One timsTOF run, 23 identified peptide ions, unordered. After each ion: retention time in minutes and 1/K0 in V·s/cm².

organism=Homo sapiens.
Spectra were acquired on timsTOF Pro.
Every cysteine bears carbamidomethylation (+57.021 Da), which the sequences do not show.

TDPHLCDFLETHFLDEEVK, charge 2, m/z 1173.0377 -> 1/K0 1.282, RT 78.7 min
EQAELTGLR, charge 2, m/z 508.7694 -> 1/K0 0.843, RT 34.2 min
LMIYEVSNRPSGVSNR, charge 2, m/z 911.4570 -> 1/K0 1.159, RT 44.1 min
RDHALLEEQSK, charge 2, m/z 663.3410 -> 1/K0 0.931, RT 14.5 min
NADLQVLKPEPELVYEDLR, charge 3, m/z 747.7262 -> 1/K0 0.916, RT 75.5 min
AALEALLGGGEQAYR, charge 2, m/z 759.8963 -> 1/K0 1.040, RT 66.5 min
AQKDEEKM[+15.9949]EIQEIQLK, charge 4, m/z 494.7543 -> 1/K0 0.835, RT 36.0 min
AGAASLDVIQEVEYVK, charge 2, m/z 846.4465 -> 1/K0 1.109, RT 74.9 min
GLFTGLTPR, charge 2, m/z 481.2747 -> 1/K0 0.841, RT 55.7 min
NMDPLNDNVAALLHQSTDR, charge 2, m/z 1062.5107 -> 1/K0 1.207, RT 72.7 min
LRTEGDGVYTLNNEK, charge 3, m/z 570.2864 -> 1/K0 0.885, RT 34.0 min
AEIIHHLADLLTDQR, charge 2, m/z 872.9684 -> 1/K0 1.124, RT 66.3 min
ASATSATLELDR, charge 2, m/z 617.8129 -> 1/K0 0.930, RT 38.4 min
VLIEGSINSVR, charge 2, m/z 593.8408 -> 1/K0 0.956, RT 47.7 min
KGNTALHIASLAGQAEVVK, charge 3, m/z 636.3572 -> 1/K0 0.900, RT 47.2 min
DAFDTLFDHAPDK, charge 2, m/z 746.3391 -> 1/K0 1.016, RT 65.7 min
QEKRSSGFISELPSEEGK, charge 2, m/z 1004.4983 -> 1/K0 1.179, RT 54.6 min
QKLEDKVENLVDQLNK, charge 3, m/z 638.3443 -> 1/K0 0.866, RT 60.2 min
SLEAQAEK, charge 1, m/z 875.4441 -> 1/K0 1.120, RT 13.8 min
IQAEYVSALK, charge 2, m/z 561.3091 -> 1/K0 0.880, RT 44.1 min
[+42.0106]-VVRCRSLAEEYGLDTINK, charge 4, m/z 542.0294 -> 1/K0 0.908, RT 55.2 min
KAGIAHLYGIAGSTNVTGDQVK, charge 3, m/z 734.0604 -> 1/K0 0.947, RT 45.6 min
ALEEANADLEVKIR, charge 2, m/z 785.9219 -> 1/K0 1.083, RT 48.9 min